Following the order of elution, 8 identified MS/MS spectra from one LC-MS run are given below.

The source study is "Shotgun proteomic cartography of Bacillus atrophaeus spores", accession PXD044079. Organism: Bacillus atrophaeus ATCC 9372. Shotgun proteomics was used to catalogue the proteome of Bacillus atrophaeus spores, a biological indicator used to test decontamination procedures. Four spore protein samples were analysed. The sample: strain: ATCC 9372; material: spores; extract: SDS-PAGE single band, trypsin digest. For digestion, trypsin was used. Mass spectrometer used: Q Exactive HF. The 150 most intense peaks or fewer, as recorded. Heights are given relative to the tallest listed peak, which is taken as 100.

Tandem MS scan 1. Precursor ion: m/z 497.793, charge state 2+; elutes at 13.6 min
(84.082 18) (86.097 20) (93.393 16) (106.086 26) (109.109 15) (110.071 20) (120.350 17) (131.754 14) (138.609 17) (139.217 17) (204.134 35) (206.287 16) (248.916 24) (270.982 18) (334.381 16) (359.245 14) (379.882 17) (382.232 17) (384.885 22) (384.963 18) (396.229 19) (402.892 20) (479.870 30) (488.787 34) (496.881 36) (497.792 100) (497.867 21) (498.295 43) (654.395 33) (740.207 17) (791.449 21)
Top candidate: LRALAEHGK (probable)
Peak assignments: 84.082 is Imm-K-NH3, 86.097 is Imm-L/I, 110.071 is Imm-H, 204.134 is y2, 396.229 is b7++, 488.787 is p-H2O++, 497.792 is p++, 498.295 is p++ 13C, 654.395 is b6, 791.449 is b7

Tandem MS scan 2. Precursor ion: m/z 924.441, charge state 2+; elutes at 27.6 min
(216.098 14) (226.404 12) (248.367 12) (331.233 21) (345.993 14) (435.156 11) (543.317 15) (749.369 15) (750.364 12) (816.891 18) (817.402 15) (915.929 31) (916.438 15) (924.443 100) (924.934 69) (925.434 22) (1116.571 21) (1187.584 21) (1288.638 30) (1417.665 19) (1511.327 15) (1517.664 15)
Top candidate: NTSQETADNTSRPDIAK (probable)
Peak assignments: 216.098 is b2, 331.233 is y3, 543.317 is y5, 816.891 is y15++, 915.929 is p-NH3++, 916.438 is p-NH3++ 13C, 924.443 is p++, 1116.571 is y10, 1187.584 is y11, 1288.638 is y12, 1417.665 is y13, 1517.664 is b14

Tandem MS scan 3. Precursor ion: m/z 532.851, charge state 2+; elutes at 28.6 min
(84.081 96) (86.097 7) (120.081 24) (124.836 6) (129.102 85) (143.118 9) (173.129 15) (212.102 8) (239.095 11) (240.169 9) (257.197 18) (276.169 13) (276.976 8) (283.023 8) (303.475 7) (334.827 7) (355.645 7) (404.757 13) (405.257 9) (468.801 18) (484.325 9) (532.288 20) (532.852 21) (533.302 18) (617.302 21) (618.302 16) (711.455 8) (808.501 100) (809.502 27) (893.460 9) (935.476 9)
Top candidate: KKPNLVIRP (confident)
Peak assignments: 84.081 is Imm-K-NH3, 86.097 is Imm-L/I, 240.169 is b2-NH3, 257.197 is b2, 404.757 is y7++, 405.257 is y7++ 13C, 468.801 is y8++, 484.325 is y4, 532.852 is p++, 711.455 is y6, 808.501 is y7, 809.502 is y7 13C

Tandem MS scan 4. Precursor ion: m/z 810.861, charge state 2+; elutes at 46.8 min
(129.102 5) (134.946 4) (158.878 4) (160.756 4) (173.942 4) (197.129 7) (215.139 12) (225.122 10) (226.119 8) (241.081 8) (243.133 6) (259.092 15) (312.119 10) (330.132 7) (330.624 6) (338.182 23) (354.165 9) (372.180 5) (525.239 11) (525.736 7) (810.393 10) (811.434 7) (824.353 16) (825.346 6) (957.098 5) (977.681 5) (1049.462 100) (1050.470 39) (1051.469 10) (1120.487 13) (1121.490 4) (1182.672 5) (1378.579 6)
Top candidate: ELEEAPQGGQEDYR (probable)
Peak assignments: 215.139 is a2, 225.122 is b2-H2O, 226.119 is internal PQ, 241.081 is internal EE-H2O, 243.133 is b2, 259.092 is internal EE, 312.119 is internal EEA-H2O, 330.132 is internal EEA, 338.182 is y2, 354.165 is b3-H2O, 372.180 is b3, 525.239 is y9++, 525.736 is y9++ 13C, 824.353 is y7, 1049.462 is y9, 1050.470 is y9 13C, 1051.469 is y9 13C2, 1120.487 is y10, 1121.490 is y10 13C, 1378.579 is y12

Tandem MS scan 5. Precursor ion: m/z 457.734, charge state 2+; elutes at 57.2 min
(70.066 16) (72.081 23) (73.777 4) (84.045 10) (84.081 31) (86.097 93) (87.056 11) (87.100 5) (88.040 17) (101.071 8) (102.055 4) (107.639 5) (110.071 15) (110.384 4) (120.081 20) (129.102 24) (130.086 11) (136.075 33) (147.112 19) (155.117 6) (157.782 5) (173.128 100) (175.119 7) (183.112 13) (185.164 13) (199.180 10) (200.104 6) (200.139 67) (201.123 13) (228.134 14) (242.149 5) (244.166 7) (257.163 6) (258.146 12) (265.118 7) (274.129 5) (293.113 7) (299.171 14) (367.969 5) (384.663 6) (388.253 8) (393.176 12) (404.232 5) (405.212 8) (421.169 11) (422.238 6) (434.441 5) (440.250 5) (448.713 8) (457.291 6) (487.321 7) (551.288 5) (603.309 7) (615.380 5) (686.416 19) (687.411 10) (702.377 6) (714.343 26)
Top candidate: SIYEQFK (confident)
Peak assignments: 84.045 is Imm-E-H2O, 84.081 is Imm-K-NH3, 86.097 is Imm-L/I, 87.100 is Imm-L/I 13C, 101.071 is Imm-Q, 102.055 is Imm-E, 120.081 is Imm-F, 129.102 is y1-H2O, 130.086 is y1-NH3, 136.075 is Imm-Y, 147.112 is y1, 173.128 is a2, 183.112 is b2-H2O, 201.123 is b2, 265.118 is internal YE-CO, 293.113 is internal YE, 405.212 is y3-NH3, 421.169 is internal YEQ, 422.238 is y3, 714.343 is y5
Likely also present: NLAQVLQK/2 at m/z 457.28, with 228.134 is b2, 299.171 is b3, 388.253 is y3, 487.321 is y4, 615.380 is y5, 686.416 is y6

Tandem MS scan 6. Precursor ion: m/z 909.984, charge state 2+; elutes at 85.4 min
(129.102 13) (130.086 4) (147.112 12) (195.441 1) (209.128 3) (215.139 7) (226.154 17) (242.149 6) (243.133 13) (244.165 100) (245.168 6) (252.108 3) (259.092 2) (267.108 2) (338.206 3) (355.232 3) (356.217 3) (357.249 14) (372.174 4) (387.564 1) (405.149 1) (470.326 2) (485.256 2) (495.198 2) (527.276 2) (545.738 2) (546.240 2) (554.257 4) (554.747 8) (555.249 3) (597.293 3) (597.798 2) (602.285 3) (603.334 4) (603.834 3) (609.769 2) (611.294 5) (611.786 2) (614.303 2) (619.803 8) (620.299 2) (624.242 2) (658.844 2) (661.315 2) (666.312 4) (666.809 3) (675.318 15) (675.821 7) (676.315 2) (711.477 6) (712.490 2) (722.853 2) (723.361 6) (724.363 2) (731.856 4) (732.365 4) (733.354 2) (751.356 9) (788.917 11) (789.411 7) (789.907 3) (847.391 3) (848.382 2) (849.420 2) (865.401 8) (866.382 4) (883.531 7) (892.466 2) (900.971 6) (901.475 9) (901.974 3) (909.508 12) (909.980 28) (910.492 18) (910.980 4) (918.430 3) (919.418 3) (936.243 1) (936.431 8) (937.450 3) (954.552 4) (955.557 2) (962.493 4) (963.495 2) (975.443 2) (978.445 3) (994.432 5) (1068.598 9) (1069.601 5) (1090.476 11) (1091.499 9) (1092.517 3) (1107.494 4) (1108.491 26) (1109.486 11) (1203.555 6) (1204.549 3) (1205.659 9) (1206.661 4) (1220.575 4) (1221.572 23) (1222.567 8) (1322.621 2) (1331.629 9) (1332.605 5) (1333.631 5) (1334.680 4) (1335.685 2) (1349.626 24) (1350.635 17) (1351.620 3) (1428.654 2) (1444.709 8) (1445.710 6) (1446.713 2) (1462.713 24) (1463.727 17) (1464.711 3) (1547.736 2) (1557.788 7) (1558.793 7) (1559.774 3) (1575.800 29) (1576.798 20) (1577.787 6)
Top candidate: ELLEEHNAGDIQIIPK (confident)
Peak assignments: 129.102 is y1-H2O, 130.086 is y1-NH3, 147.112 is y1, 215.139 is a2, 226.154 is y2-H2O, 242.149 is internal IQ, 243.133 is b2, 244.165 is y2, 245.168 is y2 13C, 252.108 is internal HN, 259.092 is internal EE, 267.108 is internal EH, 338.206 is b3-H2O, 355.232 is internal IQI, 356.217 is b3, 357.249 is y3, 372.174 is internal LEE, 470.326 is y4, 485.256 is b4, 545.738 is b10-H2O++, 546.240 is b10-H2O++ 13C, 554.747 is b10++, 555.249 is b10++ 13C, 602.285 is b11-H2O++, 603.334 is y11++, 603.834 is y11++ 13C, 611.294 is b11++, 614.303 is b5, 658.844 is y12-H2O++, 666.312 is b12-H2O++, 666.809 is b12-H2O++ 13C, 675.318 is b12++, 675.821 is b12++ 13C, 711.477 is y6, 722.853 is b13-H2O++, 723.361 is a6, 724.363 is a6 13C, 731.856 is b13++, 732.365 is y13++, 733.354 is b6-H2O, 751.356 is b6, 788.917 is y14++, 847.391 is b7-H2O, 848.382 is b7-NH3, 865.401 is b7, 883.531 is y8, 900.971 is p-H2O++, 901.475 is p-NH3++, 901.974 is p-NH3++ 13C, 909.980 is p++, 918.430 is b8-H2O, 919.418 is b8-NH3, 936.431 is b8, 954.552 is y9, 955.557 is y9 13C, 975.443 is b9-H2O, 1068.598 is y10, 1069.601 is y10 13C, 1090.476 is b10-H2O, 1108.491 is b10, 1109.486 is b10 13C, 1203.555 is b11-H2O, 1204.549 is b11-H2O 13C, 1205.659 is y11, 1206.661 is y11 13C, 1221.572 is b11, 1222.567 is b11 13C, 1331.629 is b12-H2O, 1332.605 is b12-NH3, 1349.626 is b12, 1350.635 is b12 13C, 1444.709 is b13-H2O, 1445.710 is b13-H2O 13C, 1446.713 is b13-H2O 13C2, 1462.713 is b13, 1463.727 is b13 13C, 1557.788 is b14-H2O, 1558.793 is b14-H2O 13C, 1575.800 is b14, 1576.798 is b14 13C

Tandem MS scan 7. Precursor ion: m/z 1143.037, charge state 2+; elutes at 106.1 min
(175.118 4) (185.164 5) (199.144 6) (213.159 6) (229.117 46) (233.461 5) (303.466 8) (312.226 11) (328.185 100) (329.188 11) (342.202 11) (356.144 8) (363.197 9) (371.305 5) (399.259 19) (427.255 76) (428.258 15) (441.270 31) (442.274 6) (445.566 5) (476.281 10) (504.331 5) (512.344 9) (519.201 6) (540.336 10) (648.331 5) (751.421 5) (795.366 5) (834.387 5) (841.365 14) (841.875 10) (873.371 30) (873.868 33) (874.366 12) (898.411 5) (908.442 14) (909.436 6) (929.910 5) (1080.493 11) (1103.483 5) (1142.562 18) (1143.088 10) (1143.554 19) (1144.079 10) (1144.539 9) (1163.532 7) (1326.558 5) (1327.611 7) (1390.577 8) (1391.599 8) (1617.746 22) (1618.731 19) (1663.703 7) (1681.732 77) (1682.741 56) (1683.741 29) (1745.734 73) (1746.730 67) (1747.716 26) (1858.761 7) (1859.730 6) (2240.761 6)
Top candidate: VEVVIPEEYM[+15.9949]GDIM[+15.9949]GDITSR (confident)
Peak assignments: 175.118 is y1, 185.164 is internal VI-CO, 199.144 is internal VV, 213.159 is internal VI, 229.117 is b2, 312.226 is internal VVI, 328.185 is b3, 329.188 is b3 13C, 356.144 is internal PEE, 363.197 is y3, 399.259 is a4, 427.255 is b4, 428.258 is b4 13C, 441.270 is internal EVVI, 442.274 is internal EVVI 13C, 476.281 is y4, 512.344 is a5, 540.336 is b5, 648.331 is y6, 795.366 is y7, 841.365 is y15-CH4SO++, 873.371 is y15++, 873.868 is y15++ 13C, 874.366 is y15++ 13C2, 908.442 is y8, 929.910 is y16++, 1080.493 is y10, 1163.532 is y11-CH4SO, 1390.577 is y12, 1681.732 is y15-CH4SO, 1682.741 is y15-CH4SO 13C, 1683.741 is y15-CH4SO 13C2, 1745.734 is y15, 1746.730 is y15 13C

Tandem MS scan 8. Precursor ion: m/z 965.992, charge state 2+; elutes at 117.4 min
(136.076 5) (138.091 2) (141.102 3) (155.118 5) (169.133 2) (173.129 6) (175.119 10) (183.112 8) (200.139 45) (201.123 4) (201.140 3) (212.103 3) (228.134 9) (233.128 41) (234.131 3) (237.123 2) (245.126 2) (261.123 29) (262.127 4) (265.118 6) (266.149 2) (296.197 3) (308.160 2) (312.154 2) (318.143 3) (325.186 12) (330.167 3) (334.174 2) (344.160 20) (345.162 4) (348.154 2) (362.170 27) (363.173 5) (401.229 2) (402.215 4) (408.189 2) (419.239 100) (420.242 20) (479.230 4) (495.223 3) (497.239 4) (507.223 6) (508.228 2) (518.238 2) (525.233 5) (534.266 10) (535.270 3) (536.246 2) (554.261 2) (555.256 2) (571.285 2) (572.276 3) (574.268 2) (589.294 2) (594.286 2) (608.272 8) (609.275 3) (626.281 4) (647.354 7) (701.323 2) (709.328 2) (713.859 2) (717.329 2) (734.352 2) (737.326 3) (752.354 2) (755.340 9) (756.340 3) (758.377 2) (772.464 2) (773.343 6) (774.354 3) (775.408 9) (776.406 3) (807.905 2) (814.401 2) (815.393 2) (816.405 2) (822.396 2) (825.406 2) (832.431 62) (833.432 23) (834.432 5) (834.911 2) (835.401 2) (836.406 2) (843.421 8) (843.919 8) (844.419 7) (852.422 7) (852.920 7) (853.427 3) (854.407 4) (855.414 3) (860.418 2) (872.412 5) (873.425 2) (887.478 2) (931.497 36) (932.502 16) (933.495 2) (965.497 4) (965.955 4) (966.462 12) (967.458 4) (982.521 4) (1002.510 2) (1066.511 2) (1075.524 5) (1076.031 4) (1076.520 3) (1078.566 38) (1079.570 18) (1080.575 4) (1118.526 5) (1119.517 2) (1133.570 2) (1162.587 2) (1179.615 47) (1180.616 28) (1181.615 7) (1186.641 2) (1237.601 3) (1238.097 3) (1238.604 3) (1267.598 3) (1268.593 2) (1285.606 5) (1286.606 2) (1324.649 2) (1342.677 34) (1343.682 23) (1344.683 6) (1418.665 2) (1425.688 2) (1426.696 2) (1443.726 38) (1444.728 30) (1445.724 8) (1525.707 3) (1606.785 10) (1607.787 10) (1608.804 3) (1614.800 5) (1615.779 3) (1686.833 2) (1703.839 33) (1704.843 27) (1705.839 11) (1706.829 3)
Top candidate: NLPYTYTFVGQLDPFR (confident)
Peak assignments: 136.076 is Imm-Y, 175.119 is y1, 200.139 is a2, 201.140 is a2 13C, 228.134 is b2, 233.128 is internal PY-CO, 234.131 is internal PY-CO 13C, 237.123 is internal YT-CO, 245.126 is internal PF, 261.123 is internal PY, 262.127 is internal PY 13C, 265.118 is internal YT, 308.160 is b3-NH3, 325.186 is b3, 344.160 is internal PYT-H2O, 345.162 is internal PYT-H2O 13C, 362.170 is internal PYT, 363.173 is internal PYT 13C, 401.229 is y3-H2O, 402.215 is y3-NH3, 419.239 is y3, 420.242 is y3 13C, 525.233 is internal PYTY, 534.266 is y4, 535.270 is y4 13C, 571.285 is b5-H2O, 572.276 is b5-NH3, 589.294 is b5, 626.281 is internal PYTYT, 647.354 is y5, 713.859 is y12-NH3++, 734.352 is b6-H2O, 752.354 is b6, 758.377 is y6-NH3, 775.408 is y6, 776.406 is y6 13C, 832.431 is y7, 833.432 is y7 13C, 834.432 is y7 13C2, 835.401 is b7-H2O, 836.406 is b7-H2O 13C, 843.421 is y14-H2O++, 843.919 is y14-H2O++ 13C, 844.419 is y14-H2O++ 13C2, 852.422 is y14++, 852.920 is y14++ 13C, 853.427 is y14++ 13C2, 931.497 is y8, 932.502 is y8 13C, 1078.566 is y9, 1079.570 is y9 13C, 1080.575 is y9 13C2, 1162.587 is y10-NH3, 1179.615 is y10, 1180.616 is y10 13C, 1181.615 is y10 13C2, 1267.598 is b11-NH3, 1268.593 is b11-NH3 13C, 1342.677 is y11, 1343.682 is y11 13C, 1344.683 is y11 13C2, 1426.696 is y12-NH3, 1443.726 is y12, 1444.728 is y12 13C, 1445.724 is y12 13C2, 1606.785 is y13, 1607.787 is y13 13C, 1608.804 is y13 13C2, 1703.839 is y14, 1704.843 is y14 13C, 1705.839 is y14 13C2, 1706.829 is y14 13C3